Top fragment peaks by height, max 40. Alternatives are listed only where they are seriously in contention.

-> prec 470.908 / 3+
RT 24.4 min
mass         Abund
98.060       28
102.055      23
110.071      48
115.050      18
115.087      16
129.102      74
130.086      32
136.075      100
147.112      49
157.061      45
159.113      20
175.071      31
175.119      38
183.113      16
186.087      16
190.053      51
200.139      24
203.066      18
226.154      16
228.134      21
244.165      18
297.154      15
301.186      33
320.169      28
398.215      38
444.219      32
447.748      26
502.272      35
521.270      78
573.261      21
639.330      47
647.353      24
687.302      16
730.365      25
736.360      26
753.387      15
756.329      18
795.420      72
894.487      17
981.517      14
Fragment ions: [(175.119, "y1"), (502.272, "y4"), (639.330, "y5"), (320.169, "y5++"), (795.420, "y7"), (398.215, "y7++"), (894.487, "y8"), (447.748, "y8++"), (981.517, "y9"), (203.066, "b2"), (175.071, "a2"), (110.071, "immonium H")]
Call: SDNLSVGVHNNVR
Estimated probability: 99%
PTMs: none
Calculated mass: 1409.7011 Da
Explained intensity: 32%
Backbone bonds with an ion: 7 of 12
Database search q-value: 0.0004
Protein match: Si:ch211-210b2.2 (LOC115569421, A0A671THX7)
Location: 93-105
Species: Sparus aurata
Measured neutral mass: 1409.702 Da
Residues the ladder does not order: S1-D2, N3-L4, G7-V8, N10-V12

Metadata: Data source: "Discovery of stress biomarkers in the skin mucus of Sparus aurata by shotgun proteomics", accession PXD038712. The sample under study is from Sparus aurata. Conditions of this sample: material: skin mucus; treatment: hypoxia. Protease: trypsin. Instrument: Q Exactive.